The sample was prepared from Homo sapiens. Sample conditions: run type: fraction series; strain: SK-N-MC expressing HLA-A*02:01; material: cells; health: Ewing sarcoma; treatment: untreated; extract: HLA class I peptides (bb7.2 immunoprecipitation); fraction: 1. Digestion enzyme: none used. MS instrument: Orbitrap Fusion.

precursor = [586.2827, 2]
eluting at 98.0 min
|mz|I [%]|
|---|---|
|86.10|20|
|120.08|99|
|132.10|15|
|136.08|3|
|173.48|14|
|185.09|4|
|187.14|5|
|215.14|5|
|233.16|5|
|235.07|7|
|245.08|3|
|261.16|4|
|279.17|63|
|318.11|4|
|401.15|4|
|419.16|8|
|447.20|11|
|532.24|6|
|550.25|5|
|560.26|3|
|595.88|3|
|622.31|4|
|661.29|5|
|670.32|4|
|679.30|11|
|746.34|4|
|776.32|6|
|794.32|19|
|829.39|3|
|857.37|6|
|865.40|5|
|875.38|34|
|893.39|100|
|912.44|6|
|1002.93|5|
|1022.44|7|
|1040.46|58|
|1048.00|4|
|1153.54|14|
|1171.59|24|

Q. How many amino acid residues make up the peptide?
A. 10 residues long.

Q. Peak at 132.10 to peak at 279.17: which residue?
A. The match is phenylalanine (F): gap 147.07, residue mass 147.07.

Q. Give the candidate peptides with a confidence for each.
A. SM[Oxidation]TTLEDVFL (0.99)

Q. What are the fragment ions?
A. b8 893.39, imm. F 120.08, y2 279.17, b9 1040.46, b8-H2O 875.38, imm. L/I 86.10, b7 794.32, y1 132.10, b6 679.30, b4-H2O 419.16, b9-H2O 1022.44, b2 235.07, b5-H2O 532.24, b7-H2O 776.32, internal TL 215.14, b5 550.25, a8 865.40, internal TL-CO 187.14, b6-H2O 661.29, b3-H2O 318.11, y5 622.31, y2-H2O 261.16, b8-CH4SO 829.39, internal ED 245.08

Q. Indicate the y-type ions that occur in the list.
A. y1, y2 and y5.

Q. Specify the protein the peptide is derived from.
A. Cholesterol transporter ABCA5 (ABCA5, Q8WWZ7), residues 777 to 786.

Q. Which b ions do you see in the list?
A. b2, b5, b6, b7, b8 and b9.

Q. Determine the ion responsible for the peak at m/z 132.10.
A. m/z 132.10 corresponds to y1, i.e. the last residue (L), charge 1+.